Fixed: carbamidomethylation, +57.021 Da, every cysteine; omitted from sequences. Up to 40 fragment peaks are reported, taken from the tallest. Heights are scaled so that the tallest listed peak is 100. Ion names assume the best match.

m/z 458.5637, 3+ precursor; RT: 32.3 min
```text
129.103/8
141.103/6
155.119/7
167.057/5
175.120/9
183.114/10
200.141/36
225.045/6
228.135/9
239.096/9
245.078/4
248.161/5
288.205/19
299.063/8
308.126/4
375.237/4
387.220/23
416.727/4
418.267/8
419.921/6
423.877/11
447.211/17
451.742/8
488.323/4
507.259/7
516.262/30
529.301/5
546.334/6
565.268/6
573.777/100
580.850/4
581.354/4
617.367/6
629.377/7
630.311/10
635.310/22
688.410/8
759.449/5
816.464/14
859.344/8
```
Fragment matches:
ion	m/z
y1 +R	175.120
y2 +L	288.205
y6^2	387.220
y7^2 +E	451.742
y8^2 +E	516.262
y9^2 +D	573.777
b2 +NI	228.135
y8-H2O^2	507.259
y9-NH3^2	565.268
a2	200.141
int DE	245.078
Proposed sequence: NIDEEAREELR (high, 99%)
Molecular formula: C55H92N18O23; Precursor error: +8.0 ppm; Explained intensity: 53%; Source protein: Nuclear autoantigenic sperm protein (NASP, P49321); Location: 134-144

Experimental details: Source organism: Homo sapiens. Fragment ions were generated by HCD.